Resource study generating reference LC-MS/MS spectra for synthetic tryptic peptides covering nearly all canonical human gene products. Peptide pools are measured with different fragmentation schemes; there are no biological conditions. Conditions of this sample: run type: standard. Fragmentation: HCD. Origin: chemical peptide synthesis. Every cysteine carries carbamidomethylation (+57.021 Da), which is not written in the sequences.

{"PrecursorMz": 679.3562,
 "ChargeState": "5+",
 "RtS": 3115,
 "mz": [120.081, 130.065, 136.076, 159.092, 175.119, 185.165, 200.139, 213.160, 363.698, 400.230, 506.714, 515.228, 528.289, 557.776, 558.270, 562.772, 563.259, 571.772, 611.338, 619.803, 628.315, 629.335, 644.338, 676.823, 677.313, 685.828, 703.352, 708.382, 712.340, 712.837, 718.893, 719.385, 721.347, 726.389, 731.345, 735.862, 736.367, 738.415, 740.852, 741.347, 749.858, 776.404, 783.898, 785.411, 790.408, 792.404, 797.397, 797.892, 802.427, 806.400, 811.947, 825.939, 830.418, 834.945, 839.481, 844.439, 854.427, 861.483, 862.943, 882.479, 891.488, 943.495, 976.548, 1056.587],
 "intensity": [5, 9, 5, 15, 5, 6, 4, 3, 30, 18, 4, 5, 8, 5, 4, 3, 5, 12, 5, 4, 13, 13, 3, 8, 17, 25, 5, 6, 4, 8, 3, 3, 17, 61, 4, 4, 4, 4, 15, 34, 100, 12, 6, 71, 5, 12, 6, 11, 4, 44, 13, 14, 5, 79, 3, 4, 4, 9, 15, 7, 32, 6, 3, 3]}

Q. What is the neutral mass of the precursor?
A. It comes to 3391.745 Da, via (m/z − 1.00728) × 5.

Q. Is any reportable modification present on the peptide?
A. None to report.

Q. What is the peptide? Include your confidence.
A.
* QVSHHYGYGLLDAGLLVDTARTWLPTQPQR | 99%

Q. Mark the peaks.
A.
749.86	b(14)++
834.95	y(14)++
785.41	y(13)++
726.39	y(6)
806.40	b(15)++
741.35	b(14)-NH3++
891.49	y(15)++
363.70	y(6)++
685.83	b(12)++
400.23	y(3)
721.35	b(13)++
677.31	b(12)-NH3++
159.09	Imm-W
862.94	b(16)++
740.85	b(14)-H2O++
825.94	y(14)-H2O++
629.34	y(5)
628.32	b(11)++
571.77	b(10)++
776.40	y(13)-H2O++
797.89	b(15)-NH3++
712.84	b(13)-NH3++
528.29	y(4)
676.82	b(12)-H2O++
882.48	y(15)-H2O++
797.40	b(15)-H2O++
708.38	y(6)-H2O
185.17	internal-LV-CO
563.26	b(10)-NH3++
515.23	b(9)++
175.12	y(1)
136.08	Imm-Y
854.43	b(16)-NH3++
506.71	b(9)-NH3++
712.34	b(13)-H2O++
200.14	a(2)
619.80	b(11)-NH3++
976.55	y(17)++
719.39	y(12)-NH3++
718.89	y(12)-H2O++
213.16	internal-LV
839.48	y(7)
562.77	b(10)-H2O++

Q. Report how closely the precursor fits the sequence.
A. Theoretical m/z = 679.3558, thus error = +0.6 ppm.

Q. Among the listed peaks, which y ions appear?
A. y1, y3, y4, y5, y6, y7, y13, y14, y15 and y17.